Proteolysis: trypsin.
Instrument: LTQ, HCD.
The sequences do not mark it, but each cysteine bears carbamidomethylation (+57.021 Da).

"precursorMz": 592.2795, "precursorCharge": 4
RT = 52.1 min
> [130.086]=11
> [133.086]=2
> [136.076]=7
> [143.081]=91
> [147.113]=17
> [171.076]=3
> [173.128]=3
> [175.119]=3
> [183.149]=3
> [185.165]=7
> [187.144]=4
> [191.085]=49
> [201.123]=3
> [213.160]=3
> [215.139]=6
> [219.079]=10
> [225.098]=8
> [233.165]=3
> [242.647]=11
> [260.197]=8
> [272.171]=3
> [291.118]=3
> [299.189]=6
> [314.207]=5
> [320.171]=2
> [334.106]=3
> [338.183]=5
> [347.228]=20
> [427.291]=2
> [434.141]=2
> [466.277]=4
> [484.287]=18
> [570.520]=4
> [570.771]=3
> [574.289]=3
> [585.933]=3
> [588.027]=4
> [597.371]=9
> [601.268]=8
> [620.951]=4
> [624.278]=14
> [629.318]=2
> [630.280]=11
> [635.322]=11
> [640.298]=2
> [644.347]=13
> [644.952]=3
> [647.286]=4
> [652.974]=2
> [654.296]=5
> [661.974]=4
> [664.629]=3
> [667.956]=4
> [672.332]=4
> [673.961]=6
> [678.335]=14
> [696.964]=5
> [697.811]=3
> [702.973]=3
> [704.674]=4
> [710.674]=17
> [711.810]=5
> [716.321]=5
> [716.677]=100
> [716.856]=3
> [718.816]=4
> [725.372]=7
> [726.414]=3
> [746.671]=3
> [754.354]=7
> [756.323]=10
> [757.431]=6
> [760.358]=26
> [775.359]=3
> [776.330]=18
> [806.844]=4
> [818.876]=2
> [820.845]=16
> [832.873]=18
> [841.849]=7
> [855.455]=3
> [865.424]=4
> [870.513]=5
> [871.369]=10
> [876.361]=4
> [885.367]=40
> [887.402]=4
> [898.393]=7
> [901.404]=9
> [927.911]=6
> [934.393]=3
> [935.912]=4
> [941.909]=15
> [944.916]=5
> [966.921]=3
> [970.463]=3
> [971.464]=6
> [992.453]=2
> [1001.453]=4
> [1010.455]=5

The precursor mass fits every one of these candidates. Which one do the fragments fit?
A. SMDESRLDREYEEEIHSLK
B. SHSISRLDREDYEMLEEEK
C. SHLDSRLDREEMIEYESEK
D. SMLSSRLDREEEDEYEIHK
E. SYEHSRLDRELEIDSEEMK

(A)
Ion matches (b and y): 24 for A, 4 for B, 4 for C, 5 for D and 2 for E.

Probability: 99%
Interpreted peaks:
- 130.09: y1-NH3
- 136.08: immonium Y
- 147.11: y1
- 173.13: internal SL-CO
- 191.09: a2
- 201.12: internal SL
- 219.08: b2
- 225.10: internal HS
- 242.65: y4 2+
- 260.20: y2
- 299.19: y5 2+
- 320.17: internal IHS-H2O
- 334.11: b3
- 338.18: internal IHS
- 347.23: y3
- 466.28: y4-H2O
- 484.29: y4
- 570.52: y18 4+
- 570.77: y18 4+ isotope
- 574.29: y9 2+
- 588.03: p-NH3 4+
- 597.37: y5
- 601.27: b10-H2O 2+
- 635.32: y15 3+
- 673.96: b16 3+
- 678.34: y16 3+
- 702.97: b17 3+
- 716.68: y17 3+
- 716.86: y11 2+
- 726.41: y6
- 756.32: b12 2+
- 760.36: y18 3+
- 820.85: b13 2+
- 855.46: y7
- 876.36: b14-H2O 2+
- 885.37: b14 2+
- 934.39: b8
- 941.91: b15 2+